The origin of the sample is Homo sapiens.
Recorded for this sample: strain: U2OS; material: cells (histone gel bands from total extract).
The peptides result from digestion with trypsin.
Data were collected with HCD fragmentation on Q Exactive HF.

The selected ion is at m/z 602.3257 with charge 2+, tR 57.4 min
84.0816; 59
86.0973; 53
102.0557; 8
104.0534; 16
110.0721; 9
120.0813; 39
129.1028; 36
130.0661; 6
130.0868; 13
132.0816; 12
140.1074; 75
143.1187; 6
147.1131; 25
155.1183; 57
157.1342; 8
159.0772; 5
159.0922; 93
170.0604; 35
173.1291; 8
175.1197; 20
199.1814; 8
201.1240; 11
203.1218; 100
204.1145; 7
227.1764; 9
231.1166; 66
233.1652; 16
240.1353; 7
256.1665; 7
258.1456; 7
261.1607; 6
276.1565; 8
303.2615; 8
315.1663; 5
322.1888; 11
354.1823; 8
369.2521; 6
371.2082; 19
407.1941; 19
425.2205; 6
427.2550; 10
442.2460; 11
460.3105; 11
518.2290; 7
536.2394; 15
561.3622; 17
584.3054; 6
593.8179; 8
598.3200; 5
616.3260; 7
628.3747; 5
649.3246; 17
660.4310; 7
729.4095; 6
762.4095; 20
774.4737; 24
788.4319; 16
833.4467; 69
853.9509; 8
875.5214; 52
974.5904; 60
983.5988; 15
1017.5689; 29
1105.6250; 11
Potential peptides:
  WK(+56.03)ALIEMEK	strong, 90%
Modifications: propionylation on K2
Theoretical neutral mass: 1202.6369 Da
Matched intensity: 41%
Backbone bonds with an ion: 8 of 8
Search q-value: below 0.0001
Assigned peaks: 84.08 (imm. K-NH3) | 86.10 (imm. L/I) | 102.06 (imm. E) | 104.05 (imm. M) | 129.10 (y1-H2O) | 130.09 (y1-NH3) | 147.11 (y1) | 159.09 (imm. W) | 258.15 (y2-H2O) | 276.16 (y2) | 354.18 (b2-NH3) | 369.25 (int(K(+56.03)AL)) | 371.21 (b2) | 407.19 (y3) | 425.22 (b3-NH3) | 427.26 (int(ALIE)) | 442.25 (b3) | 518.23 (y4-H2O) | 536.24 (y4) | 593.82 (p-NH3^2) | 649.32 (y5) | 762.41 (y6) | 833.45 (y7) | 1017.57 (y8)